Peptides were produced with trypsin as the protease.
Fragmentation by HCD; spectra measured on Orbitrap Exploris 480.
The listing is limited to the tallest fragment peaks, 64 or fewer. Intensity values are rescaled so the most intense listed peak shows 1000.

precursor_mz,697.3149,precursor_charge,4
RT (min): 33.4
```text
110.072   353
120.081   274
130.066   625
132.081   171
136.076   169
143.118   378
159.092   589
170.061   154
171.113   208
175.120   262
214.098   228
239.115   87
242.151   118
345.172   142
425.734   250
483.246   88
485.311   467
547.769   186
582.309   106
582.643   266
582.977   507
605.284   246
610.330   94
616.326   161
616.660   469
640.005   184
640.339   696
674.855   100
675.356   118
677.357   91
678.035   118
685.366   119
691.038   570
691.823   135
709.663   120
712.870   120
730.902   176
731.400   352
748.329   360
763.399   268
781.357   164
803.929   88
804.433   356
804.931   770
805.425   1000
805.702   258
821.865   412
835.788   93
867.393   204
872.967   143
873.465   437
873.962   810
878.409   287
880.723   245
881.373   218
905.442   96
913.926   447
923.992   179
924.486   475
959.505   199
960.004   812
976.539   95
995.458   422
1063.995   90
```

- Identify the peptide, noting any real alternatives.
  {"WWDATHYALFNGDDEDSTTMVRR": 0.99}

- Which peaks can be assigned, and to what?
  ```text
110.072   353 Imm-H
120.081   274 Imm-F
130.066   625 unassigned
132.081   171 unassigned
136.076   169 Imm-Y
143.118   378 unassigned
159.092   589 Imm-W
170.061   154 unassigned
171.113   208 unassigned
175.120   262 y1
214.098   228 unassigned
239.115   87 unassigned
242.151   118 unassigned
345.172   142 a2
425.734   250 y7²⁺
483.246   88 y8²⁺
485.311   467 unassigned
547.769   186 y9²⁺
582.309   106 unassigned
582.643   266 unassigned
582.977   507 unassigned
605.284   246 y10²⁺
610.330   94 unassigned
616.326   161 unassigned
616.660   469 unassigned
640.005   184 unassigned
640.339   696 unassigned
674.855   100 unassigned
675.356   118 unassigned
677.357   91 unassigned
678.035   118 unassigned
685.366   119 unassigned
691.038   570 unassigned
691.823   135 unassigned
709.663   120 y18³⁺
712.870   120 unassigned
730.902   176 unassigned
731.400   352 unassigned
748.329   360 y13²⁺
763.399   268 unassigned
781.357   164 unassigned
803.929   88 unassigned
804.433   356 unassigned
804.931   770 unassigned
805.425   1000 unassigned
805.702   258 unassigned
821.865   412 y14²⁺
835.788   93 unassigned
867.393   204 y22³⁺
872.967   143 unassigned
873.465   437 unassigned
873.962   810 unassigned
878.409   287 y15²⁺
880.723   245 unassigned
881.373   218 unassigned
905.442   96 unassigned
913.926   447 y16²⁺
923.992   179 unassigned
924.486   475 unassigned
959.505   199 unassigned
960.004   812 unassigned
976.539   95 unassigned
995.458   422 y17²⁺
1063.995   90 y18²⁺
```

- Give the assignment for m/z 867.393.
  That peak, m/z 867.393, is y22³⁺: the last 22 residues (WDATHYALFNGDDEDSTTMVRR), charge 3+.

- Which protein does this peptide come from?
  Fe-S oxidoreductase (SAMN02745219_02671, A0A1M6JQL7, Desulfofundulus thermosubterraneus), residues 203 to 225.

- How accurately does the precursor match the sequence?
  Compared with the calculated m/z (697.3120), the error amounts to +4.1 ppm.

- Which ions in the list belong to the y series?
  y1, y7, y8, y9, y10, y13, y14, y15, y16, y17, y18 and y22.